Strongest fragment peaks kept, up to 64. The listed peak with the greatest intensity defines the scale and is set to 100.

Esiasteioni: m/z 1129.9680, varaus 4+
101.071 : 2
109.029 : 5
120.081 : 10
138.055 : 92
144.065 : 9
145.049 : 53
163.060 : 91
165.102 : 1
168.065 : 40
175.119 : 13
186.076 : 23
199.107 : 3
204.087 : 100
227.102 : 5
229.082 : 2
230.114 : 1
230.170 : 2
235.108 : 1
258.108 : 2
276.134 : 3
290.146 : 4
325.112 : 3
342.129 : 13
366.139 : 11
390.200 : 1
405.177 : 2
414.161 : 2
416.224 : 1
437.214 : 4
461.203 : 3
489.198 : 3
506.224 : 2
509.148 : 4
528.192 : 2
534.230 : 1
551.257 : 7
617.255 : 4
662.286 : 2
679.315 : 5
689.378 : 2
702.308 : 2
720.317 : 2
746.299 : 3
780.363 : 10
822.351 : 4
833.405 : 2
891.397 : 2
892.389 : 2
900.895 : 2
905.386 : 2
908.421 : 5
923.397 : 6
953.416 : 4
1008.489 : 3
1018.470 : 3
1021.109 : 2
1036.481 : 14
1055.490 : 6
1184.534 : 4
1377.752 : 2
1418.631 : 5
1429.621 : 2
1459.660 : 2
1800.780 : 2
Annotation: no ion series assigned
Likeliest peptide: no confident match
Measured neutral mass: 4515.843 Da

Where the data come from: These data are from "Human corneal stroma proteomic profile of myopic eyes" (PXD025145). Source species: Homo sapiens. For digestion, trypsin was used. Instrument used: Q Exactive. Fragmentation used: HCD.